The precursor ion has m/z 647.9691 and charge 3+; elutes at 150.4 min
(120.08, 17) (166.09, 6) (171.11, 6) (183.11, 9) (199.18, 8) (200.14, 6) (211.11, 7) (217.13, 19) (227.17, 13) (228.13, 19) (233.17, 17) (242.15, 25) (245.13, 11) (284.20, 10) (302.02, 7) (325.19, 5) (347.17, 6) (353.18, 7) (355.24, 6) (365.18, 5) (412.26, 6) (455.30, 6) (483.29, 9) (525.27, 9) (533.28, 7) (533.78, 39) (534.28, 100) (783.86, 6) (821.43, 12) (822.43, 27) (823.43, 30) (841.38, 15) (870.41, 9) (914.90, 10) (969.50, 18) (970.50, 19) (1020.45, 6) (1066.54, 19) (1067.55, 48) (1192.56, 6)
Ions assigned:
mz,ion
1020.45,y8
783.86,y12++
841.38,y13++
914.90,y14++
233.17,a2
120.08,immonium F
Proposed peptide: IFDLQDW(kyn)TQEDERDK
Est. probability: 35%
Observed mass: 1940.885 Da

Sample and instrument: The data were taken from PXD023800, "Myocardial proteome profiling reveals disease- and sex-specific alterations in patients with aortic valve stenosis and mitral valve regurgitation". In terms of species, the sample is from Homo sapiens. The protease here was trypsin. Tandem mass spectra were obtained by HCD.